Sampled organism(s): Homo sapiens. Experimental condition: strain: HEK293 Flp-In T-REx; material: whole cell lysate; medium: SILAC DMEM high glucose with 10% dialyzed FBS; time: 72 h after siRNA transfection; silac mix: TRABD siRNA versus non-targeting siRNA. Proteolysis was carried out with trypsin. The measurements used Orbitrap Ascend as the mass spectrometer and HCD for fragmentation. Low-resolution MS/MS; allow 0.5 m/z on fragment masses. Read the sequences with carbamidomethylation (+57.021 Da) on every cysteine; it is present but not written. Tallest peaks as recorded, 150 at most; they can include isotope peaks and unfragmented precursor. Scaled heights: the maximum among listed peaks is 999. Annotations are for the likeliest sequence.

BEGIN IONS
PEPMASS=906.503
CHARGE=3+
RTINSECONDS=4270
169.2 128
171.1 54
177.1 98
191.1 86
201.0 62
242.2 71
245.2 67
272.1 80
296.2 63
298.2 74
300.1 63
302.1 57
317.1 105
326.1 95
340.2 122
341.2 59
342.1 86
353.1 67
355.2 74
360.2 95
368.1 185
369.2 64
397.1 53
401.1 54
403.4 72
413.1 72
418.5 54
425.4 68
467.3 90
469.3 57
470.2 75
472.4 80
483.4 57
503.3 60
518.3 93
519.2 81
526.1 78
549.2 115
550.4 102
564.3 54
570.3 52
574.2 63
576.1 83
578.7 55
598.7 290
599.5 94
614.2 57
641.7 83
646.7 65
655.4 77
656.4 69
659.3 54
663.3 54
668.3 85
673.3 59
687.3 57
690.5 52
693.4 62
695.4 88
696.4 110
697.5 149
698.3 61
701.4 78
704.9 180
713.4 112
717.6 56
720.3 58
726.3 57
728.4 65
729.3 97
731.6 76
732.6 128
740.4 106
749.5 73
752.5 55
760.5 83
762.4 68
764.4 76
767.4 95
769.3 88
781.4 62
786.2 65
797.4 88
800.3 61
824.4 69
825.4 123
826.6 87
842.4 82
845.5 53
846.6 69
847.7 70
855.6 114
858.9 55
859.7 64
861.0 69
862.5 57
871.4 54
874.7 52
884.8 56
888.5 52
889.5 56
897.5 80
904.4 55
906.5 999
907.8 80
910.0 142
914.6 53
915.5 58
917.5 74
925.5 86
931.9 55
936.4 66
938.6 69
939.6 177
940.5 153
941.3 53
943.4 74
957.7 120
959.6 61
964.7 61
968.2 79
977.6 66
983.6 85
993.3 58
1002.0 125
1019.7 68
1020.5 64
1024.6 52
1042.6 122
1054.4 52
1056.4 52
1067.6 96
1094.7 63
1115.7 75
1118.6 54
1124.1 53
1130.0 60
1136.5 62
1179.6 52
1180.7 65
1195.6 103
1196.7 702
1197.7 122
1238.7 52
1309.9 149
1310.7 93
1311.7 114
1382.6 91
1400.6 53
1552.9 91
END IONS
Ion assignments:
y10	1196.7
b12²⁺ or y12²⁺	704.9
b8	939.6
y11 or b11	1309.9
y10 isotope	1197.7
y7	855.6
b6	713.4
b10	1195.6
b9	1067.6
b6-H2O or y6	695.4
b13-H2O²⁺	752.5
b16²⁺	931.9
y10-NH3	1179.6
Proposed peptides:
* K(+8.01)DQVAYLIQQNVIPPFCNLLTVK(+8.01) (prob. 99%)
Modified residues: a heavy SILAC label on K1 and a heavy SILAC label on K23
Elemental formula: C112[13C]12H201N27[15N]4O34S
Monoisotopic mass: 2716.4957 Da
Intensity explained: 15%
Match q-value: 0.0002
Source protein: Importin subunit alpha-3 (KPNA4, O00629)
Measured neutral mass: 2716.487 Da
Residues whose order the peaks leave open: K1-Y6, N11-I13, P14-F16, C17-K23